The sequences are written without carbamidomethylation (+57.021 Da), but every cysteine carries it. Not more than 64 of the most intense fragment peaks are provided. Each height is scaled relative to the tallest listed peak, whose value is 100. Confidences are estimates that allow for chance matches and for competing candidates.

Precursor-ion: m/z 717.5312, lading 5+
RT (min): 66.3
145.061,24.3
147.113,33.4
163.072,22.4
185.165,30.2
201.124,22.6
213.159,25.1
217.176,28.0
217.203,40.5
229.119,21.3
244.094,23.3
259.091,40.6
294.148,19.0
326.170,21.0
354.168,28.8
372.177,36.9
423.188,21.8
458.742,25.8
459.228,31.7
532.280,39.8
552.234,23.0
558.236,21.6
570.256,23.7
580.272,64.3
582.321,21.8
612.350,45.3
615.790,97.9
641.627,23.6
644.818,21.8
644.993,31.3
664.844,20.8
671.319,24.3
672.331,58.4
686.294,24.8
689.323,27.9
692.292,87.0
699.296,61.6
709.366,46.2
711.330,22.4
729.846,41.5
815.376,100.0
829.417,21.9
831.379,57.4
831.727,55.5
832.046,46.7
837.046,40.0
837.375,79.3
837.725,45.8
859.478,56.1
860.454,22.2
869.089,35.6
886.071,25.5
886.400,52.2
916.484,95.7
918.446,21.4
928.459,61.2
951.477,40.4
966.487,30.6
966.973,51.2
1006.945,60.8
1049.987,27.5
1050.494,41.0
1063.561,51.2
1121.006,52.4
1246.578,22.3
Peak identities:
- 147.11: y1
- 580.27: y11(2+)
- 615.79: y12(2+)
- 672.33: y13(2+)
- 711.33: y7-NH3
- 729.85: y14(2+)
- 815.38: b7
- 829.42: y8
- 837.05: y24(3+)
- 837.38: y24(3+) isotope
- 886.07: y25(3+)
- 886.40: y25(3+) isotope
- 928.46: b8
- 1006.95: b18(2+)
- 1049.99: y20(2+)
- 1050.49: y20(2+) isotope
- 1121.01: b20(2+)
What it could be:
- KLAEEEDLFDSAHPEEGDLDLANESTAHAQSSK | strong, 90%
Precursor error: -1.1 ppm
Bond coverage: 11 of 32
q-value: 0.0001
Precursor neutral mass: 3582.620 Da
Residues the ladder does not order: K1-D7, D10-H13, P14-D18, N23-S25, T26-S32

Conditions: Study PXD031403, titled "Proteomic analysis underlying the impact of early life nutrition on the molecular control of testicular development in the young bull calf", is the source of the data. Derived from Bos taurus. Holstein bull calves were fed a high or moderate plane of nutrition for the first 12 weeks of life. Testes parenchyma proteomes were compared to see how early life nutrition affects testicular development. Experimental condition: material: testes parenchyma. For digestion, trypsin was used. Acquisition details: instrument Q Exactive, fragmentation HCD.